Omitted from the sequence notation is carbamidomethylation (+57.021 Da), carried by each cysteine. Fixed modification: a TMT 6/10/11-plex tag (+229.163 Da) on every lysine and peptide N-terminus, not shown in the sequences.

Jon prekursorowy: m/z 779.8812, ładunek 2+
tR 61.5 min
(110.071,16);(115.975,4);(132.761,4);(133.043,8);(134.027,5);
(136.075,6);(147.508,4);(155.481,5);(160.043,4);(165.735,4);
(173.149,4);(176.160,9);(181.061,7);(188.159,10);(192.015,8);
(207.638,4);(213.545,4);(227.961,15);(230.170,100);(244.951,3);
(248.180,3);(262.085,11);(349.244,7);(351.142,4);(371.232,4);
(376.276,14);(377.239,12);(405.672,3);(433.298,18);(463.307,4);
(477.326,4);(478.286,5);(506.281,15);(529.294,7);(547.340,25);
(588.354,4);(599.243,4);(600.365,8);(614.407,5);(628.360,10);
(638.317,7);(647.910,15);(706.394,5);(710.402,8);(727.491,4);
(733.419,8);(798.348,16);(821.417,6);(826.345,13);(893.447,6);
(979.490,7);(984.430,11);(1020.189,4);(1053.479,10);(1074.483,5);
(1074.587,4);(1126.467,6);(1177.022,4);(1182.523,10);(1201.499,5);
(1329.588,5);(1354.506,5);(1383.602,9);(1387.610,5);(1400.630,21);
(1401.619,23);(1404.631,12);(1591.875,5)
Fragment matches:
y1	376.276
y2	433.298
y3	547.340
y4	733.419
y5	893.447
y6	1053.479
y7	1182.523
b1	377.239
b2	506.281
b4	826.345
b6	1126.467
a1	349.244
a2	478.286
a3	638.317
a4	798.348
imm(C(cam))	133.043
whole tag	230.170
Top candidate: FECCWNGK
Probability: 99%
Lower-ranked matches: none
Mods: only the fixed ones
Monoisotopic mass: 1557.7474 Da
Error: +0.3 ppm
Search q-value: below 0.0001
Observed mass: 1557.748 Da
Stretches of unproven order: none

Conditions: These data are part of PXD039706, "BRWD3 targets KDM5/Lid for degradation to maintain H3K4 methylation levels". The sample derives from Drosophila melanogaster. Experimental condition: material: embryos; time: 18-24 h after egg laying; extract: anti-HA immunoprecipitation; mixed conditions: BRWD3-HA IP and Oregon-R control IP, 3 replicates each. Enzymatic digestion was performed using trypsin. Instrument: Orbitrap Fusion, HCD.